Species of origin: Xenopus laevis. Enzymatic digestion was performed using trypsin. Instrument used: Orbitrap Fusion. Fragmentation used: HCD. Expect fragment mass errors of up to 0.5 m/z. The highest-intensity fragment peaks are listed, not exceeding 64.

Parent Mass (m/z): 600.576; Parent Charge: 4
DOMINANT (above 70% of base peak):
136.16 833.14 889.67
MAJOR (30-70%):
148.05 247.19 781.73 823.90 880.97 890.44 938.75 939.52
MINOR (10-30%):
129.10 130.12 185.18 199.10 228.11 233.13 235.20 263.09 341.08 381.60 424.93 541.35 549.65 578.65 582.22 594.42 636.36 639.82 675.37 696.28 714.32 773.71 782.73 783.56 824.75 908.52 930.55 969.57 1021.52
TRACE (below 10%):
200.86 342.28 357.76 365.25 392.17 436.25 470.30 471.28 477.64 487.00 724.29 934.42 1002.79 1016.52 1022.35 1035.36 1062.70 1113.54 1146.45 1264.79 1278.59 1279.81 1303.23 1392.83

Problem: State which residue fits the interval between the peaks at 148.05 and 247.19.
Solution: It works out to 99.14, which fits valine (V) (residue mass 99.07).

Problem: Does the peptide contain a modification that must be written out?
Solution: None to report.

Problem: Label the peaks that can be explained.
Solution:
mz,ion
130.12,y1-H2O
136.16,imm(Y)
148.05,y1
228.11,b2
233.13,b4²⁺
247.19,y2
365.25,b3
436.25,a4
582.22,b11²⁺
639.82,b12²⁺
696.28,b13²⁺
823.90,b16-H2O²⁺
833.14,b16²⁺
880.97,b17-H2O²⁺ or b17-NH3²⁺
889.67,b17²⁺
934.42,b9
938.75,b18²⁺
1062.70,b10
1278.59,b12

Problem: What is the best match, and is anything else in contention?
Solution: KVHVADNGLKTDIGDTLVYIVE - very strong, 99%

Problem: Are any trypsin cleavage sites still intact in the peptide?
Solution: n = 2; after K1 and K10.

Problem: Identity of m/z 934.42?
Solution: Peak at m/z 934.42, assigned b9: the first 9 residues (KVHVADNGL), charge 1+.

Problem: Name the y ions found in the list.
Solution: y1 and y2.